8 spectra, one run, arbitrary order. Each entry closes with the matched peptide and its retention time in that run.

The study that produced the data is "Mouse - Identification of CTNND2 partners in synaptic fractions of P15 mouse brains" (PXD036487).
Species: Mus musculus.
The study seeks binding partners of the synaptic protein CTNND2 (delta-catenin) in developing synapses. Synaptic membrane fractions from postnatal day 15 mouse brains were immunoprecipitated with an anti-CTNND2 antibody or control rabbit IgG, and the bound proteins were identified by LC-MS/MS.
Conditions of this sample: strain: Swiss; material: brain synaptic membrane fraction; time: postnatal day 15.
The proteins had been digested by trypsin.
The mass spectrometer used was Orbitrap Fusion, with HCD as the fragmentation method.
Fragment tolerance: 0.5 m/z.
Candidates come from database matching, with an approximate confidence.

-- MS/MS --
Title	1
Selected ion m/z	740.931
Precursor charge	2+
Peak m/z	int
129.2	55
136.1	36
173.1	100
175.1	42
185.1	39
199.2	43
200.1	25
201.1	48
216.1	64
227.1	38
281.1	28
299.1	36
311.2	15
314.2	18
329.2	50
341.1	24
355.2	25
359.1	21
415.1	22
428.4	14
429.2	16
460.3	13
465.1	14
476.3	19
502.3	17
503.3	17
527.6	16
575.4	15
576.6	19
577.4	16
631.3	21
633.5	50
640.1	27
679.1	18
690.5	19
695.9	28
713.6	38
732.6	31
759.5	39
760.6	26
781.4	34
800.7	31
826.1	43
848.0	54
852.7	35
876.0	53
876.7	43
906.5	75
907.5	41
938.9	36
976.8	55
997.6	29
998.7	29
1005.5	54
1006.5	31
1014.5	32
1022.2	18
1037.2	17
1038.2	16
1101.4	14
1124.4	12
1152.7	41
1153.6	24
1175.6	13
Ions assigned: 175.1 (y1), 502.3 (y4), 631.3 (y5), 759.5 (y6), 906.5 (y7), 1005.5 (y8), 1152.7 (y9), 633.5 (y10 2+), 690.5 (y11 2+), 216.1 (b2), 329.2 (b3), 476.3 (b4), 575.4 (b5), 199.2 (b2-NH3), 311.2 (b3-H2O), 907.5 (y7 isotope), 1006.5 (y8 isotope), 1153.6 (y9 isotope)
Assignment: TNLFVFKELLTR (confident)
Eluted at 77.5 min

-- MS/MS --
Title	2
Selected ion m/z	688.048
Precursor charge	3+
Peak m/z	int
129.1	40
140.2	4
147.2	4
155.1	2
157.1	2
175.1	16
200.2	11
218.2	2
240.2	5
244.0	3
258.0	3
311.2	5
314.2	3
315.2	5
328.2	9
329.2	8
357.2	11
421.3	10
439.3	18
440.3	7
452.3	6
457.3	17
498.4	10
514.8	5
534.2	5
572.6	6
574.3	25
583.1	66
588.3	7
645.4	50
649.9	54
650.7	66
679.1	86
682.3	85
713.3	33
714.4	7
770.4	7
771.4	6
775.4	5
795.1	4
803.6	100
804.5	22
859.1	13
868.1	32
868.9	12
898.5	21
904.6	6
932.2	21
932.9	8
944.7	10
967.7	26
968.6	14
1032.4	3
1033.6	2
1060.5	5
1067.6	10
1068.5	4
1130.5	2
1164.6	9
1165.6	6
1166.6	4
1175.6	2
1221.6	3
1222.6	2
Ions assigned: 175.1 (y1), 713.3 (y6), 357.2 (y6 2+), 421.3 (y7 2+), 1067.6 (y9), 1164.6 (y10), 583.1 (y10 2+), 803.6 (y14 2+), 868.1 (y15 2+), 932.2 (y16 2+), 967.7 (y17 2+), 645.4 (y17 3+), 200.2 (b2), 328.2 (b3), 457.3 (b4), 770.4 (b7), 898.5 (b8), 498.4 (b9 2+), 1221.6 (b11), 944.7 (b17 2+), 157.1 (y1-H2O), 859.1 (y15-H2O 2+), 311.2 (b3-NH3), 439.3 (b4-H2O), 682.3 (prec-H2O 3+), 714.4 (y6 isotope), 1068.5 (y9 isotope), 1165.6 (y10 isotope), 1222.6 (b11 isotope)
Assignment: KAKEPSEKPPEKPSKPER (confident)
Eluted at 14.8 min

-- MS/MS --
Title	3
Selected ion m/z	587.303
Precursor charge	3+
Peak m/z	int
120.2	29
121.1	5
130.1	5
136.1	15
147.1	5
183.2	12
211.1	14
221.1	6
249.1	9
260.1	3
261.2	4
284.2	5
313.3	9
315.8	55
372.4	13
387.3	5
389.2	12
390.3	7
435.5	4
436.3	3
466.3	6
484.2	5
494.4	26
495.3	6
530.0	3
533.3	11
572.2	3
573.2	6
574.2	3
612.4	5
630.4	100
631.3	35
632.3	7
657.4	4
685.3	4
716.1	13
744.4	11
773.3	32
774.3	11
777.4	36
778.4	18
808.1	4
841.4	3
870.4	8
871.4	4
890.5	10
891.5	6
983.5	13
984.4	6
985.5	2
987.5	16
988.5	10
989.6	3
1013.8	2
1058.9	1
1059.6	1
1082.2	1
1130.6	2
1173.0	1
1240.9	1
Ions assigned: 147.1 (y1), 260.1 (y2), 533.3 (y5), 630.4 (y6), 315.8 (y6 2+), 777.4 (y7), 389.2 (y7 2+), 890.5 (y8), 987.5 (y9), 494.4 (y9 2+), 530.0 (y10 2+), 313.3 (b3), 573.2 (b5), 773.3 (b7), 870.4 (b8), 983.5 (b9), 1130.6 (b10), 130.1 (y1-NH3), 612.4 (y6-H2O), 685.3 (b6-NH3), 120.2 (imm. F), 631.3 (y6 isotope), 774.3 (b7 isotope), 778.4 (y7 isotope), 871.4 (b8 isotope), 891.5 (y8 isotope), 984.4 (b9 isotope), 988.5 (y9 isotope)
Assignment: LAQMEEAPLFPGESIK (confident)
Eluted at 72.1 min

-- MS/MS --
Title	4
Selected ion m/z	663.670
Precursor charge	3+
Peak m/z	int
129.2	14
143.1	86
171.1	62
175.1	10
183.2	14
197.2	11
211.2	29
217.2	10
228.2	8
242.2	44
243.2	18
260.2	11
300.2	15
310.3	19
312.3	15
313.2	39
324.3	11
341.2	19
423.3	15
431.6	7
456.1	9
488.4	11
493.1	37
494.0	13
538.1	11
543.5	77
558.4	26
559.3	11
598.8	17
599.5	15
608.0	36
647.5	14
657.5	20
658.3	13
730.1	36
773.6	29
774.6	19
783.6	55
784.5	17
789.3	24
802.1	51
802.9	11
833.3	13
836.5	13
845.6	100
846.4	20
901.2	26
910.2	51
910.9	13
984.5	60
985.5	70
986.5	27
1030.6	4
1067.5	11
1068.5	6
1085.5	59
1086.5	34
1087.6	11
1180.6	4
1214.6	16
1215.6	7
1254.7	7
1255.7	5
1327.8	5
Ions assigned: 175.1 (y1), 260.2 (y4 2+), 647.5 (y5), 324.3 (y5 2+), 1085.5 (y9), 543.5 (y9 2+), 1214.6 (y10), 608.0 (y10 2+), 1327.8 (y11), 730.1 (y12 2+), 773.6 (y13 2+), 802.1 (y14 2+), 845.6 (y15 2+), 910.2 (y16 2+), 171.1 (b2), 300.2 (b3), 598.8 (y10-H2O 2+), 836.5 (y15-H2O 2+), 901.2 (y16-H2O 2+), 143.1 (a2), 1086.5 (y9 isotope), 1215.6 (y10 isotope)
Assignment: GLESGSMLEPELVKTENR (confident)
Eluted at 54.4 min

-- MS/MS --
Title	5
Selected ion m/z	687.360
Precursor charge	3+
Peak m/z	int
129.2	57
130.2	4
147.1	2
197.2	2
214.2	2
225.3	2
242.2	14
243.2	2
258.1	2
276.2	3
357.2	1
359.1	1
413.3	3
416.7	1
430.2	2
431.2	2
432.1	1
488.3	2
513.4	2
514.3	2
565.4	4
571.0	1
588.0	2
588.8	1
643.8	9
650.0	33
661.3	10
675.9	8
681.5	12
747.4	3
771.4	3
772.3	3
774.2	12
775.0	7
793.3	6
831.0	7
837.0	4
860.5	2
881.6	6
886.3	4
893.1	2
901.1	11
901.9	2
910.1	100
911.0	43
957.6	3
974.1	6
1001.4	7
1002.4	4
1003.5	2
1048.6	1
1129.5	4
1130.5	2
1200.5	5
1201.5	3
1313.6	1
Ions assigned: 147.1 (y1), 276.2 (y2), 413.3 (y3), 771.4 (y7), 886.3 (y8), 1001.4 (y9), 1129.5 (y10), 565.4 (y10 2+), 1200.5 (y11), 1313.6 (y12), 831.0 (y15 2+), 881.6 (y16 2+), 910.1 (y17 2+), 974.1 (y18 2+), 650.0 (y18 3+), 242.2 (b2), 747.4 (b7), 860.5 (b8), 893.1 (b17 2+), 957.6 (b18 2+), 129.2 (y1-H2O), 258.1 (y2-H2O), 901.1 (y17-H2O 2+), 643.8 (y18-H2O 3+), 774.2 (b15 2+ or y14 2+), 681.5 (prec-H2O 3+), 1002.4 (y9 isotope), 1130.5 (y10 isotope), 1201.5 (y11 isotope)
Assignment: LKGTLSFIAKDDEGATHEK (confident)
Eluted at 29.3 min

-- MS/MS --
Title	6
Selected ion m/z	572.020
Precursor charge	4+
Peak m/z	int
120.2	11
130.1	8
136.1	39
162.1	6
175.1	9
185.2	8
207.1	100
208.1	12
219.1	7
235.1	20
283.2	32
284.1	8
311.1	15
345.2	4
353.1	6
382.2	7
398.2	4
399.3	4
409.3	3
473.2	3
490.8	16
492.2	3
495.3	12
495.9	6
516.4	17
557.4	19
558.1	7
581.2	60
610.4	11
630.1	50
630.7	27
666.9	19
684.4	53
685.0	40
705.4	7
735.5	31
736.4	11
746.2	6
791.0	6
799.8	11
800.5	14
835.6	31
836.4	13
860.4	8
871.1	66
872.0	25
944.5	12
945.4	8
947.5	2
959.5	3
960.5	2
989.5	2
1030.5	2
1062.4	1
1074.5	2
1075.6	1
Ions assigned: 175.1 (y1), 989.5 (y7), 495.3 (y7 2+), 610.4 (y9 2+), 666.9 (y10 2+), 735.5 (y11 2+), 490.8 (y11 3+), 799.8 (y12 2+), 835.6 (y13 2+), 557.4 (y13 3+), 871.1 (y14 2+), 581.2 (y14 3+), 944.5 (y15 2+), 630.1 (y15 3+), 684.4 (y16 3+), 235.1 (b2), 398.2 (b3), 791.0 (y12-H2O 2+), 705.4 (b12-H2O 2+), 207.1 (a2), 120.2 (imm. F), 136.1 (imm. Y)
Assignment: SFYFAAEHLDDMNRWLNR (confident)
Eluted at 76.7 min

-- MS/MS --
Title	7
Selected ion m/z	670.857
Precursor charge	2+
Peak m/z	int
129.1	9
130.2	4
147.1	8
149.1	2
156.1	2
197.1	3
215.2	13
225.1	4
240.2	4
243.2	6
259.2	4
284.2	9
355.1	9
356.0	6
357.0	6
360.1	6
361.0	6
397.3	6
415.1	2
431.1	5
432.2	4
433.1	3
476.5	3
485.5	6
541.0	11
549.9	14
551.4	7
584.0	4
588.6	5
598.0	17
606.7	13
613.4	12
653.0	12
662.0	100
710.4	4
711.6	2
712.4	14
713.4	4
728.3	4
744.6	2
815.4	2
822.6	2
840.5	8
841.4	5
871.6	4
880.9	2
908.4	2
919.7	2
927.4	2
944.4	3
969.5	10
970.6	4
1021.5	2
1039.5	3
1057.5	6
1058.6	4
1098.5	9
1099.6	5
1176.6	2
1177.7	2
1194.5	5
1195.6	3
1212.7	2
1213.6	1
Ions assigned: 147.1 (y1), 284.2 (y2), 397.3 (y3), 613.4 (y5), 712.4 (y6), 840.5 (y7), 969.5 (y8), 1098.5 (y9), 549.9 (y9 2+), 606.7 (y10 2+), 243.2 (b2), 728.3 (b6), 815.4 (b7), 944.4 (b8), 1057.5 (b9), 1194.5 (b10), 129.1 (y1-H2O), 541.0 (y9-H2O 2+), 225.1 (b2-H2O), 710.4 (b6-H2O), 927.4 (b8-NH3), 1039.5 (b9-H2O), 1176.6 (b10-H2O), 1177.7 (b10-NH3), 215.2 (a2), 662.0 (prec-H2O 2+), 711.6 (b6-H2O isotope), 713.4 (y6 isotope), 841.4 (y7 isotope), 970.6 (y8 isotope), 1058.6 (b9 isotope), 1099.6 (y9 isotope), 1195.6 (b10 isotope)
Assignment: ELEEKVSELHK (confident)
Eluted at 22.6 min

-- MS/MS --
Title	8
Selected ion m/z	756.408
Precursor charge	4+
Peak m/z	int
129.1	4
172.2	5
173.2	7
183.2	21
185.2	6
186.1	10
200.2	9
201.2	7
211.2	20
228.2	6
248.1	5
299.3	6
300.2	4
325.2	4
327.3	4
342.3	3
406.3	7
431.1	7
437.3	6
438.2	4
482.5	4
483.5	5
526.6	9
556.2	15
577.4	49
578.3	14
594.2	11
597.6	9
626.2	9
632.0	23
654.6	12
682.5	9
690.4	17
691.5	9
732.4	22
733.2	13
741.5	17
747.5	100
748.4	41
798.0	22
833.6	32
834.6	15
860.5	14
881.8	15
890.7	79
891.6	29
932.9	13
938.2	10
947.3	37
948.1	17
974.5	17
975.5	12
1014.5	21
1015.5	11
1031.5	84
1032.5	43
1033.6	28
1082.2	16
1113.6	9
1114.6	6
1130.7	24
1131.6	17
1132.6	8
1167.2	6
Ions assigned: 248.1 (y2), 406.3 (y4), 577.4 (y6), 690.4 (y7), 747.5 (y8), 860.5 (y9), 431.1 (y9 2+), 974.5 (y10), 1031.5 (y11), 1130.7 (y12), 211.2 (b2), 654.6 (b12 2+), 741.5 (b14 2+), 798.0 (b15 2+), 833.6 (b16 2+), 890.7 (b17 2+), 947.3 (b18 2+), 1082.2 (b21 2+), 1167.2 (b23 2+), 129.1 (y1-H2O), 1014.5 (y11-NH3), 1113.6 (y12-NH3), 183.2 (a2), 938.2 (b18-H2O 2+ or y28 3+), 578.3 (y6 isotope), 691.5 (y7 isotope), 748.4 (y8 isotope), 975.5 (y10 isotope), 1015.5 (y11-NH3 isotope), 1032.5 (y11 isotope), 1114.6 (y12-NH3 isotope), 1131.6 (y12 isotope)
Assignment: LPPNKLVSDDLDSSLANLVGNLGIGNGTTK (confident)
Eluted at 101.3 min